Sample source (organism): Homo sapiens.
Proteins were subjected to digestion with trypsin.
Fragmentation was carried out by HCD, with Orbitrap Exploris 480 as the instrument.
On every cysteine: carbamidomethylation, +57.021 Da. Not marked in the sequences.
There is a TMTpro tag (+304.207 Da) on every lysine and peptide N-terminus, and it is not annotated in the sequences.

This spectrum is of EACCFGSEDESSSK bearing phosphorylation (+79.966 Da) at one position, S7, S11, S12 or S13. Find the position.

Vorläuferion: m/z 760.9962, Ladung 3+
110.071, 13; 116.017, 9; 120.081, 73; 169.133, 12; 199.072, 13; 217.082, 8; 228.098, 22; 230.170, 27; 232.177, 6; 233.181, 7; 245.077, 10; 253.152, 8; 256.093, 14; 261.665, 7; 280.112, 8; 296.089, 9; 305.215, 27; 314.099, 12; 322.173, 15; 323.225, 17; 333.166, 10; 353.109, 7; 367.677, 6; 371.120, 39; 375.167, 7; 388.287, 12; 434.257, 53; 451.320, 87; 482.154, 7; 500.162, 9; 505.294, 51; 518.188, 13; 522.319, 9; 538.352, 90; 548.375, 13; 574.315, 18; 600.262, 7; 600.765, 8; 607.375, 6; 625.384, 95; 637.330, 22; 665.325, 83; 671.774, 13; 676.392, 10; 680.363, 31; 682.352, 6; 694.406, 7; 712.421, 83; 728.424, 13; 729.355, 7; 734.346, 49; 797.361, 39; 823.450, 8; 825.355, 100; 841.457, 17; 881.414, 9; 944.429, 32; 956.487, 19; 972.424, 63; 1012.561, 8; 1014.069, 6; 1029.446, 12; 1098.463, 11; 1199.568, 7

The site that agrees with y4 at 712.421, y5 at 841.457 and y6 at 956.487 is S7 and not S11. Looking at y3 at 625.384, y4 at 712.421 and y6 at 956.487, the match is with S7, not with S12. Evidence: y2 at 538.352, y3 at 625.384 and y4 at 712.421. Fits S7. Does not fit S13. Site = S7; peptide = EACCFGS[+79.9663]EDESSSK.

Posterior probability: 99%
Peak annotations: y1 at 451.32, y2 at 538.35, y3 at 625.38, y4 at 712.42, y5 at 841.46, y6 at 956.49, b1 at 434.26, b2 at 505.29, b3 at 665.33, b4 at 825.36, b5 at 972.42, b6 at 1029.45, y3-H2O at 607.38, y4-H2O at 694.41, y5-H2O at 823.45, b7-H3PO4 at 1098.46, a3 at 637.33, a4 at 797.36, a5 at 944.43, int ES-H2O at 199.07, int ES at 217.08, int ED at 245.08, immonium F at 120.08, tag ion at 305.22